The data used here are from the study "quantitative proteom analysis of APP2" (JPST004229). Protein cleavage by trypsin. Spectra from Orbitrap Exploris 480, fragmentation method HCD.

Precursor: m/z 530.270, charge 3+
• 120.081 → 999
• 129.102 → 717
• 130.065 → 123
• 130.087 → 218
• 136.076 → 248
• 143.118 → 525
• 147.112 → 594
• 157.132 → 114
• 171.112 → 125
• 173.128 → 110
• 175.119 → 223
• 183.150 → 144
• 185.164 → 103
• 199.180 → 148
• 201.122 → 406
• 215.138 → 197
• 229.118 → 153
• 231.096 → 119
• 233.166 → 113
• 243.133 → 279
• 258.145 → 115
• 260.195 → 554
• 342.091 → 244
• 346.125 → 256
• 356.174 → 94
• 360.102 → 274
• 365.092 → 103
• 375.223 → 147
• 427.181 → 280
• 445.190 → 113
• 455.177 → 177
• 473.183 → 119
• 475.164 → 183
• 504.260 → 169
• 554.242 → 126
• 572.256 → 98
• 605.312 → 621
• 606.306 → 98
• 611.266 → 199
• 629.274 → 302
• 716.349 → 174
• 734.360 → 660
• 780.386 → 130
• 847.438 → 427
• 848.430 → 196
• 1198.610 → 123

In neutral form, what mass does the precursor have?
1587.788 Da, from (m/z − 1.00728) × 3.

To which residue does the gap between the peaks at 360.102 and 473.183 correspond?
A gap of 113.081 fits leucine or isoleucine (L/I), residue mass 113.084.

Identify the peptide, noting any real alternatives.
EDDIVGILETEDIK
Reliability: almost certain, 99%

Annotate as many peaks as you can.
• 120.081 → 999 [?]
• 129.102 → 717 [y1-18]
• 130.065 → 123 [?]
• 130.087 → 218 [y1-17]
• 136.076 → 248 [?]
• 143.118 → 525 [internal GI-28]
• 147.112 → 594 [y1]
• 157.132 → 114 [?]
• 171.112 → 125 [internal GI]
• 173.128 → 110 [?]
• 175.119 → 223 [?]
• 183.150 → 144 [?]
• 185.164 → 103 [?]
• 199.180 → 148 [?]
• 201.122 → 406 [internal DI-28]
• 215.138 → 197 [internal LE-28]
• 229.118 → 153 [internal DI]
• 231.096 → 119 [internal ET]
• 233.166 → 113 [?]
• 243.133 → 279 [internal LE]
• 258.145 → 115 [?]
• 260.195 → 554 [y2]
• 342.091 → 244 [b3-18]
• 346.125 → 256 [internal TED]
• 356.174 → 94 [?]
• 360.102 → 274 [b3]
• 365.092 → 103 [?]
• 375.223 → 147 [y3]
• 427.181 → 280 [?]
• 445.190 → 113 [a4]
• 455.177 → 177 [b4-18]
• 473.183 → 119 [b4]
• 475.164 → 183 [internal ETED]
• 504.260 → 169 [y4]
• 554.242 → 126 [b5-18]
• 572.256 → 98 [b5]
• 605.312 → 621 [y5]
• 606.306 → 98 [?]
• 611.266 → 199 [b6-18]
• 629.274 → 302 [b6]
• 716.349 → 174 [y6-18]
• 734.360 → 660 [y6]
• 780.386 → 130 [?]
• 847.438 → 427 [y7]
• 848.430 → 196 [?]
• 1198.610 → 123 [?]